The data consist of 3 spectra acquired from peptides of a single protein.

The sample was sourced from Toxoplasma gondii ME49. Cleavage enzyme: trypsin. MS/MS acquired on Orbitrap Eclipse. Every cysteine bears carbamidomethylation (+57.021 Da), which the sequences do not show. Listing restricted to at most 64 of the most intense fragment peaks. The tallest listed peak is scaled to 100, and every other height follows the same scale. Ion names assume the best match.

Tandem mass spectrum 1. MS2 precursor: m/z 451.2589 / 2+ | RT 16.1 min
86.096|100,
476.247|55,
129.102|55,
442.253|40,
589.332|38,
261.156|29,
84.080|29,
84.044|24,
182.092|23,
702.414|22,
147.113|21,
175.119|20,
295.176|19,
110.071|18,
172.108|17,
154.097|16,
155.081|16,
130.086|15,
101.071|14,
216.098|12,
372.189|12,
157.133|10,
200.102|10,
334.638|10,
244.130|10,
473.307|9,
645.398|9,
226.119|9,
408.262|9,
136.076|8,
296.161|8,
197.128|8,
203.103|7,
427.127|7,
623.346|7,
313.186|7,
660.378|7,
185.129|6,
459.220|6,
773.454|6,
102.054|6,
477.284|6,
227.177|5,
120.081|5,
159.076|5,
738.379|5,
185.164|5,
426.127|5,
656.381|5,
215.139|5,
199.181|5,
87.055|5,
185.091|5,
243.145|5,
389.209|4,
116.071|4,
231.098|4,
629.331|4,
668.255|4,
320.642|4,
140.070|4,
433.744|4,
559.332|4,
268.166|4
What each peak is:
y1 +K 147.113
y2 +N 261.156
y3 +Q 389.209
y4 +S 476.247
y5 +L 589.332
y6 +L 702.414
y7 +A 773.454
b2 +QA 200.102
b3 +L 313.186
y1-18 129.102
y1-17 130.086
y2-18 243.145
y2-17 244.130
y3-17 372.189
y4-17 459.220
b2-18 182.092
b3-18 295.176
b3-17 296.161
b4-18 408.262
b6-18 623.346
b7-17 738.379
a1 101.071
a2 172.108
parent-18^2 442.253
internal AL-28 157.133
internal AL 185.129
internal LL-28 199.181
internal SQ 216.098
internal LL 227.177
Q-17 immonium 84.044
K-17 immonium 84.080
L/I immonium 86.096
N immonium 87.055
What it could be:
* QALLSQNK | 99%

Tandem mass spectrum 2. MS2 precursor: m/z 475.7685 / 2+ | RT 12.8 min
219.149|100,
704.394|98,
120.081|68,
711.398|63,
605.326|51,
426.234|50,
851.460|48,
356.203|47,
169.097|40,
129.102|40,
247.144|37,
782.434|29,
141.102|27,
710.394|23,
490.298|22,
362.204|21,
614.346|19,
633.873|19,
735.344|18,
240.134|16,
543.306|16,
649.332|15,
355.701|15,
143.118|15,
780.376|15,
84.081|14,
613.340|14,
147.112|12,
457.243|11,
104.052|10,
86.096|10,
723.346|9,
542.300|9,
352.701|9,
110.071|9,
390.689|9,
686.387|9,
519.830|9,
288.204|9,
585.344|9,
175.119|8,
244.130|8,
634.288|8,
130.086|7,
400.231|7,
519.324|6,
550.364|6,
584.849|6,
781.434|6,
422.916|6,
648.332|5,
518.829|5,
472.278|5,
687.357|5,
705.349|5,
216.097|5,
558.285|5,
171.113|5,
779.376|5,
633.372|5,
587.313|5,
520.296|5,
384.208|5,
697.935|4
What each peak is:
y1 +K 147.112
y3 +NT 362.204
y4 +K 490.298
y5 +D 605.326
y6 +V 704.394
y6^2 352.701
y7 +F 851.460
y7^2 426.234
b2 +VF 247.144
y1-18 129.102
y1-17 130.086
y5-18 587.313
y6-18 686.387
a2 219.149
internal NT 216.097
internal DK 244.130
internal VDKN 457.243
K-17 immonium 84.081
F immonium 120.081
What it could be:
* VFVDKNTK | 99%

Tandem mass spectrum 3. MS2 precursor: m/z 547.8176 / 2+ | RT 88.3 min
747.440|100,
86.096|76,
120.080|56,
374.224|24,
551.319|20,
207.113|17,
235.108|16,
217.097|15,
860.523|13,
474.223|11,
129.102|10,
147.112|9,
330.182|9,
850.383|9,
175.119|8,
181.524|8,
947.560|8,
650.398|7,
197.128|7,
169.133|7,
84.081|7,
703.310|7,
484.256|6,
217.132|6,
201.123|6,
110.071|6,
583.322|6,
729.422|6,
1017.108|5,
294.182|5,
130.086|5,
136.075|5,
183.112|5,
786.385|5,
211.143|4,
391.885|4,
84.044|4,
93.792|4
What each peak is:
y1 +K 147.112
y5 551.319
y7 +PV 747.440
y7^2 374.224
y8 +L 860.523
y9 +S 947.560
b2 +FS 235.108
y1-18 129.102
y1-17 130.086
b2-18 217.097
b3-18 330.182
a2 207.113
internal PV-28 169.133
internal SL-18 183.112
internal PV 197.128
internal SL 201.123
internal LP 211.143
K-17 immonium 84.081
L/I immonium 86.096
F immonium 120.080
What it could be:
* FSLPVFGTVK | 99%

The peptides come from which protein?
Succinate--CoA ligase [ADP-forming] subunit alpha, mitochondrial (SCSA, A0A125YS60).

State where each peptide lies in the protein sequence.
VFVDKNTK (33-40), FSLPVFGTVK (85-94), QALLSQNK (146-153).

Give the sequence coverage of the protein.
Residue count: 26 covered of 333 total (8%).